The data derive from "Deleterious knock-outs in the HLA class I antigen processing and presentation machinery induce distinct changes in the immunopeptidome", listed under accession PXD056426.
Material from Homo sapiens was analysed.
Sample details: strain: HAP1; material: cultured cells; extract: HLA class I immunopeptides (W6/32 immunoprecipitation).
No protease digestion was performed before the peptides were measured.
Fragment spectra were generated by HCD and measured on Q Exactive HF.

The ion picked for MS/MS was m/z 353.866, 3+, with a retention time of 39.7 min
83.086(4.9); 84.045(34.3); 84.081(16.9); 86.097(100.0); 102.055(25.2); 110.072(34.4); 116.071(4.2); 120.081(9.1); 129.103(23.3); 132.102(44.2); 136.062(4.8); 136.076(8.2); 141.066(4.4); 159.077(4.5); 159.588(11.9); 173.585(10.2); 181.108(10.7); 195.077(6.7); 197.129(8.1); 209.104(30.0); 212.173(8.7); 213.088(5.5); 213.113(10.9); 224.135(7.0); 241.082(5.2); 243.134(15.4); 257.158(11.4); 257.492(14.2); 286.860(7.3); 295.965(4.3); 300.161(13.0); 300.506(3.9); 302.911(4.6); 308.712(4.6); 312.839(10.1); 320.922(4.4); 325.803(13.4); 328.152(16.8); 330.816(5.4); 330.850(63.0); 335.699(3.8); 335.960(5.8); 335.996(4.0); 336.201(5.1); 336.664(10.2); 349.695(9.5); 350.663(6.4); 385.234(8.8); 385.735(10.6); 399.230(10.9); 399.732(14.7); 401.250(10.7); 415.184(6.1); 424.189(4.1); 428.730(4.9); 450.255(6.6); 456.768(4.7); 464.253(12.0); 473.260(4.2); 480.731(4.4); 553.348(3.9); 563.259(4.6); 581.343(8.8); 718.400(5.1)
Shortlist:
#1 EEANIRSKL, 90%
Modifications: none
Monoisotopic mass: 1058.5720 Da
Explained intensity: 31%
Bond coverage: 3 of 8
Protein: G-protein coupled receptor-associated sorting protein 2 (GPRASP2, Q96D09)
Location: 310-318
Measured neutral mass: 1058.576 Da
Residues whose order the peaks leave open: A3-N4, I5-K8
Peak annotations: 132.102 y1; 308.712 y5^2; 401.250 y7^2; 456.768 y8-H2O^2; 241.082 b2-H2O; 102.055 a1; 84.045 Imm-E-H2O; 84.081 Imm-K-NH3; 86.097 Imm-L/I